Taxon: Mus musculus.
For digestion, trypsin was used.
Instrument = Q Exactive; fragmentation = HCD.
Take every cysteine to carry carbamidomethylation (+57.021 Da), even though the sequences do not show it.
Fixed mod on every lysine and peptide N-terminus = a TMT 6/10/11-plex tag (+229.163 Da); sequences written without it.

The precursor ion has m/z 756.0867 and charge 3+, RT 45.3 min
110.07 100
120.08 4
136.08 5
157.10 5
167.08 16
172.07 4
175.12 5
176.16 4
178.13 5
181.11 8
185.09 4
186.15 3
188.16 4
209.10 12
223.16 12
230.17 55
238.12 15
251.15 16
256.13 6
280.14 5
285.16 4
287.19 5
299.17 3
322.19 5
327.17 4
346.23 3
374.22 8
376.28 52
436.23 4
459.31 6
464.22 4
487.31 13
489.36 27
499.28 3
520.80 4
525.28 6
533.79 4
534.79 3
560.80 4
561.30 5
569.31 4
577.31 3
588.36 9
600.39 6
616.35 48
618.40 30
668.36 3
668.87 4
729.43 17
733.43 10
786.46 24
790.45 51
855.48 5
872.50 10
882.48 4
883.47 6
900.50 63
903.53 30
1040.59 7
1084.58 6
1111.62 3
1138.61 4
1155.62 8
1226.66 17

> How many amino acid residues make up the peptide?
18 amino acid residues.

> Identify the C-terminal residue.
It is lysine (K).

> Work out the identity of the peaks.
110.07 [immonium H], 157.10 [int PS-CO], 167.08 [int PS-H2O], 172.07 [int GN], 181.11 [int AH-CO], 185.09 [int PS], 209.10 [int AH], 223.16 [int HL-CO], 230.17 [cleaved tag], 238.12 [int PSA-H2O], 251.15 [int HL], 256.13 [int PSA], 280.14 [int AAH], 285.16 [int LGN], 287.19 [b1], 322.19 [int AHL], 327.17 [int PSAA], 346.23 [a2], 374.22 [b2], 376.28 [y1], 459.31 [a3], 464.22 [int PSAAH], 487.31 [b3], 489.36 [y2], 520.80 [y7++], 577.31 [int PSAAHL], 588.36 [a4], 600.39 [y3-H2O], 616.35 [b4], 618.40 [y3], 729.43 [b5], 733.43 [y4], 786.46 [b6], 790.45 [y5], 872.50 [a7], 882.48 [b7-H2O], 883.47 [b7-NH3], 900.50 [b7], 903.53 [y6], 1040.59 [y7], 1084.58 [b9], 1111.62 [y8], 1155.62 [b10], 1226.66 [b11]

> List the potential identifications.
GSLELGNPSAAHLGDELK - near certain

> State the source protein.
Supervillin (Svil, Q8K4L3), residues 959 to 976.

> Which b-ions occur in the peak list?
b1, b2, b3, b4, b5, b6, b7, b9, b10 and b11.

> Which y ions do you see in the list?
y1, y2, y3, y4, y5, y6, y7 and y8.

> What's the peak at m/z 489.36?
That's y2 at m/z 489.36, in other words the last 2 residues (LK), charge 1+.